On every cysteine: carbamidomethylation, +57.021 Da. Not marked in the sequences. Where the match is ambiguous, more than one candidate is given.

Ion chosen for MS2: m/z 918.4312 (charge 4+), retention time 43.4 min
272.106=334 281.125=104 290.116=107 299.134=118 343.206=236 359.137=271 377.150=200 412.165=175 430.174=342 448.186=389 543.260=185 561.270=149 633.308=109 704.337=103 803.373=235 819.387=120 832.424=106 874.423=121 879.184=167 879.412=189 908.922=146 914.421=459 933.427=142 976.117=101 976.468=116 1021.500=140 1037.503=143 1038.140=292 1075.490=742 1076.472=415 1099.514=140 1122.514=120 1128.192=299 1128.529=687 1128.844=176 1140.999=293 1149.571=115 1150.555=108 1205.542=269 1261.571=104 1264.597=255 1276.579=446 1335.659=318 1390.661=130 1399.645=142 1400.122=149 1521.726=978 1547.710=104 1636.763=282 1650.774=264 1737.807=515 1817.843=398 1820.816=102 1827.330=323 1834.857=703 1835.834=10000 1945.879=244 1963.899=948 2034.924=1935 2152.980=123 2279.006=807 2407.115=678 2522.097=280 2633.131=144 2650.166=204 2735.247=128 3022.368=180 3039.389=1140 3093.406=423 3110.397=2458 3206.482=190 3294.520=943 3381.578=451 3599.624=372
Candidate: ASMSAIANKFQDKEDAEPSEGEASSFEEVSRPAR [near certain]
Mods: none | Molecular formula: C153H240N44O59S | Theoretical neutral mass: 3669.6853 Da | Mass error: +2.8 ppm | Intensity explained: 50% | Backbone bonds with an ion: 19 of 33 | Order not shown by the fragments: S2-M3, N8-F10, G21-E22, A23-R31, P32-R34
Fragment annotation:
272.106 b3-H2O
290.116 b3
343.206 y3
359.137 b4-H2O
377.150 b4
430.174 b5-H2O
448.186 b5
543.260 b6-H2O
561.270 b6
908.922 y17-H2O^2+
1021.500 b10
1075.490 b20^2+
1149.571 b11
1261.571 y23^2+
1264.597 b12
1335.659 y12
1521.726 b14
1636.763 b15
1650.774 y15
1737.807 y16
1817.843 y17-NH3
1834.857 y17
1945.879 y18-H2O
1963.899 y18
2034.924 y19
2279.006 y21
2522.097 y23
2633.131 y24-NH3
2650.166 y24
3022.368 y27-NH3
3039.389 y27
3093.406 y28-NH3
3110.397 y28
3206.482 y29-NH3
3294.520 y30
3381.578 y31
3599.624 y33

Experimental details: Sample species: Sordaria macrospora. Recorded for this sample: strain: R19027 (wild type); genotype: wild type; genome: PRJNA391581; material: mycelium; time: 7 days; medium: BMM liquid medium; method: trypsin digestion, pH 8. Enzyme: trypsin.